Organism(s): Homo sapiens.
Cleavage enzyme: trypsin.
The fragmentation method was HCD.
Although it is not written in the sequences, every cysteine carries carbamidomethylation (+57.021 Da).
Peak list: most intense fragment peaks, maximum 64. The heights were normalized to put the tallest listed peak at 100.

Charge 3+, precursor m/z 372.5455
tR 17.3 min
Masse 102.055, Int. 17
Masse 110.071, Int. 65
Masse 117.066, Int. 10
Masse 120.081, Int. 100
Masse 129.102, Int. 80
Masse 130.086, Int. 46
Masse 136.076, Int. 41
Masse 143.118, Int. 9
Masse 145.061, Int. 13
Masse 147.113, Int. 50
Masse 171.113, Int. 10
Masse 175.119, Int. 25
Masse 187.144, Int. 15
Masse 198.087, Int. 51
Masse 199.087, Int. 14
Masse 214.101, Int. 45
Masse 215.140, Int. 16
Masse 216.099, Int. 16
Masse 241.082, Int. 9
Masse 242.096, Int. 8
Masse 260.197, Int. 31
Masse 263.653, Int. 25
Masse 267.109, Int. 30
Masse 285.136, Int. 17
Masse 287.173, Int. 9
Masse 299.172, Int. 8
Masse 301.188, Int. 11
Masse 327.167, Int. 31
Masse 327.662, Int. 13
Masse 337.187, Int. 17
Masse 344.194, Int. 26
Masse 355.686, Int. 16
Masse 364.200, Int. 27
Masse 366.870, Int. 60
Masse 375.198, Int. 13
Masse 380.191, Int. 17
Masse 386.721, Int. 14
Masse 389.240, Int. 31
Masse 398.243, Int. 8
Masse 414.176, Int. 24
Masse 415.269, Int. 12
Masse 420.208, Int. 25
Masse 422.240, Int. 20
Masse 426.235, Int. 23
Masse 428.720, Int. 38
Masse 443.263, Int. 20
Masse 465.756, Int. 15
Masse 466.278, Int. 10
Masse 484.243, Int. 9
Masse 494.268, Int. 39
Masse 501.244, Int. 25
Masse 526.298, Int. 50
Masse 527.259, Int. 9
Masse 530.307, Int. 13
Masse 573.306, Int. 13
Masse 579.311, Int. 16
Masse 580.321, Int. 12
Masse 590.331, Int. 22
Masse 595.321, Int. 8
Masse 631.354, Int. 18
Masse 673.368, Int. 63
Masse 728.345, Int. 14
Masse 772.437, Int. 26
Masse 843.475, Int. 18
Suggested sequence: KGSAVFHEIK
Confidence: almost certain, 99%
Competing matches: none
Modified residues: none | Chemical formula: C51H82N14O14 | Calculated monoisotopic mass: 1114.6135 Da | Mass error: +1.1 ppm | Matched intensity: 77% | Bond coverage: 9 of 9 | Source protein: Cartilage intermediate layer protein 1 (CILP, O75339) | Position in protein: 560-569 | Observed mass: 1114.615 Da | Order not fixed by the main ion series: none
Peak annotations: 147.11 -> y(1), 260.20 -> y(2), 389.24 -> y(3), 526.30 -> y(4), 263.65 -> y(4)++, 673.37 -> y(5), 337.19 -> y(5)++, 772.44 -> y(6), 386.72 -> y(6)++, 843.48 -> y(7), 422.24 -> y(7)++, 465.76 -> y(8)++, 494.27 -> y(9)++, 344.19 -> b(4), 443.26 -> b(5), 590.33 -> b(6), 364.20 -> b(7)++, 428.72 -> b(8)++, 129.10 -> y(1)-H2O, 130.09 -> y(1)-NH3, 327.17 -> b(4)-NH3, 426.24 -> b(5)-NH3, 573.31 -> b(6)-NH3, 355.69 -> b(7)-NH3++, 420.21 -> b(8)-NH3++, 415.27 -> a(5), 366.87 -> precursor-NH3+++, 117.07 -> internal-GS-CO, 143.12 -> internal-AV-CO, 145.06 -> internal-GS, 171.11 -> internal-AV, 198.09 -> internal-GSA-H2O, 216.10 -> internal-GSA, 267.11 -> internal-HE, 285.14 -> internal-FH, 380.19 -> internal-HEI, 414.18 -> internal-FHE, 527.26 -> internal-FHEI, 102.06 -> imm. E, 110.07 -> imm. H, 120.08 -> imm. F